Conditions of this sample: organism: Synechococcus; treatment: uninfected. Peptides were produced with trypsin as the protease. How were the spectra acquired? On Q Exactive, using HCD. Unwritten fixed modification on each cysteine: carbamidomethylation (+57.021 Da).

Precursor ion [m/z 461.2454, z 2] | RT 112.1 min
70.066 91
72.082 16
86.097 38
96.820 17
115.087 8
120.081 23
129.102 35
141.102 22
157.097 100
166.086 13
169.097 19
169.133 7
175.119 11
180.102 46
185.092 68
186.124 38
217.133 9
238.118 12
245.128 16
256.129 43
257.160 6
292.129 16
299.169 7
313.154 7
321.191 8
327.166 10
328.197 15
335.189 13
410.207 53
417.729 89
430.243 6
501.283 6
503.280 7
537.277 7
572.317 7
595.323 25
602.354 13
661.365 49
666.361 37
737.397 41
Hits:
- SPAAGKPFF	99%
Modifications: none | Chemical formula: C45H64N10O11 | Calculated mass: 920.4756 Da | Mass error: +0.7 ppm | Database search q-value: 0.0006 | Cleavage: one end was not made by the enzyme | Order not fixed by the main ion series: G5-K6
Fragment ions: 157.097 (a(2)) | 70.066 (immonium P) | 417.729 (y(8)++) | 185.092 (b(2)) | 410.207 (y(3)) | 256.129 (b(3)) | 737.397 (y(7)) | 186.124 (GK internal) | 666.361 (y(6)) | 595.323 (y(5)) | 120.081 (immonium F) | 141.102 (PA-CO internal) | 169.097 (PA internal) | 245.128 (PF internal) | 328.197 (AAGK internal) | 166.086 (y(1)) | 238.118 (b(3)-H2O) | 327.166 (b(4)) | 217.133 (PF-CO internal) | 313.154 (y(2)) | 299.169 (a(4)) | 430.243 (GKPF internal) | 257.160 (AGK internal)